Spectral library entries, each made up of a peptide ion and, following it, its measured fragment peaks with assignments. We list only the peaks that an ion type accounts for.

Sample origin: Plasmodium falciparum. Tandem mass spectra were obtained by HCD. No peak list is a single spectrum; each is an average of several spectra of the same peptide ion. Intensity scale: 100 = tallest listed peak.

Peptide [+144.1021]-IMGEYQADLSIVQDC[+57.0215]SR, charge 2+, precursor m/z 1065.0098
<pre>
> 101.071 8 [immonium Q]
> 136.076 43 [immonium Y]
> 145.109 100 [whole tag]
> 158.092 18 [y1-NH3]
> 175.120 72 [y1]
> 230.199 33 [a1]
> 258.195 63 [b1]
> 389.235 19 [b2]
> 422.183 69 [y3]
> 446.256 22 [b3]
> 537.208 20 [y4]
> 547.307 27 [a4]
> 575.301 92 [b4]
> 665.266 20 [y5]
> 710.373 10 [a5]
> 738.364 47 [b5]
> 764.336 25 [y6]
> 866.425 26 [b6]
> 877.422 14 [y7]
> 964.453 33 [y8]
> 1052.491 27 [b8]
> 1077.539 70 [y9]
> 1165.563 7 [b9]
> 1192.564 29 [y10]
> 1263.604 37 [y11]
> 1374.633 16 [y12-NH3]
> 1554.706 20 [y13]
> 1740.799 11 [y15]
</pre>
Estimated probability: 99%

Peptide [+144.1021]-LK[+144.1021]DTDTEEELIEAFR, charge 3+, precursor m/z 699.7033
<pre>
> 102.055 13 [immonium E]
> 145.109 16 [whole tag]
> 158.093 7 [y1-NH3]
> 175.120 31 [y1]
> 213.088 7 [int(TE-H2O)]
> 215.140 8 [int(EL-CO)]
> 231.099 7 [int(TE)]
> 241.083 7 [int(EE-H2O)]
> 243.135 9 [int(EL)]
> 259.094 8 [int(EE)]
> 265.700 5 [b2++]
> 305.163 14 [y2-NH3]
> 322.189 7 [y2]
> 323.213 66 [b3++]
> 373.738 8 [b4++]
> 376.201 7 [y3-NH3]
> 393.226 33 [y3]
> 422.248 6 [b5-H2O++]
> 431.251 100 [b5++]
> 472.771 25 [b6-H2O++]
> 481.776 20 [b6++]
> 504.260 6 [y4-H2O]
> 522.269 52 [y4]
> 537.292 13 [b7-H2O++]
> 546.297 43 [b7++]
> 601.814 7 [b8-H2O++]
> 610.819 46 [b8++]
> 618.328 6 [y5-NH3]
> 635.354 60 [y5]
> 645.420 14 [b3]
> 666.336 10 [b9-H2O++]
> 675.341 53 [b9++]
> 693.703 9 [p-H2O+++]
> 731.883 11 [b10++]
> 748.439 41 [y6]
> 859.472 6 [y7-H2O]
> 861.496 19 [b5]
> 877.483 29 [y7]
> 944.538 6 [b6-H2O]
> 988.514 5 [y8-H2O]
> 1006.526 26 [y8]
> 1091.589 7 [b7]
> 1135.569 8 [y9]
> 1220.630 5 [b8]
> 1236.616 13 [y10]
> 1349.672 5 [b9]
</pre>
Estimated probability: 99%

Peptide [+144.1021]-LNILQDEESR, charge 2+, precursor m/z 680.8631
<pre>
> 145.109 55 [whole tag]
> 158.092 16 [y1-NH3]
> 175.119 18 [y1]
> 230.196 10 [a1]
> 258.193 17 [b1]
> 262.151 38 [y2]
> 372.236 53 [b2]
> 391.193 19 [y3]
> 457.326 71 [a3]
> 485.321 70 [b3]
> 502.226 11 [y4-H2O]
> 520.235 100 [y4]
> 598.404 34 [b4]
> 618.235 10 [y5-NH3]
> 635.261 40 [y5]
> 671.854 10 [p-H2O++]
> 672.355 40 [p-NH3++]
> 726.461 15 [b5]
> 745.312 10 [y6-H2O]
> 746.295 14 [y6-NH3]
> 763.320 41 [y6]
> 841.486 17 [b6]
> 876.406 91 [y7]
> 989.486 29 [y8]
> 1103.532 25 [y9]
</pre>
Estimated probability: 99%

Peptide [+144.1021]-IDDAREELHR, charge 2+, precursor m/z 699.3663
<pre>
> 110.072 20 [immonium H]
> 145.108 14 [whole tag]
> 157.109 3 [y1-H2O]
> 158.093 6 [y1-NH3]
> 175.119 95 [y1]
> 230.199 7 [a1]
> 258.193 6 [b1]
> 295.152 4 [y2-NH3]
> 312.178 7 [y2]
> 373.220 9 [b2]
> 425.262 20 [y3]
> 447.234 5 [y7-NH3++]
> 455.747 100 [y7++]
> 486.232 3 [int(AREE)]
> 488.249 33 [b3]
> 513.261 48 [y8++]
> 554.305 9 [y4]
> 559.286 3 [b4]
> 570.773 5 [y9++]
> 612.311 10 [b9++]
> 665.339 4 [y5-H2O]
> 683.346 11 [y5]
> 690.362 38 [p-H2O++]
> 690.856 76 [p-NH3++]
> 844.430 6 [b6]
> 893.453 9 [y7-NH3]
> 910.486 13 [y7]
> 945.476 7 [a7]
> 973.473 15 [b7]
> 1008.488 4 [y8-NH3]
> 1025.506 3 [y8]
> 1026.516 3 [y8 isotope]
> 1058.556 4 [a8]
> 1086.557 9 [b8]
> 1123.514 7 [y9-NH3]
> 1195.618 9 [a9]
> 1223.615 26 [b9]
</pre>
Estimated probability: 99%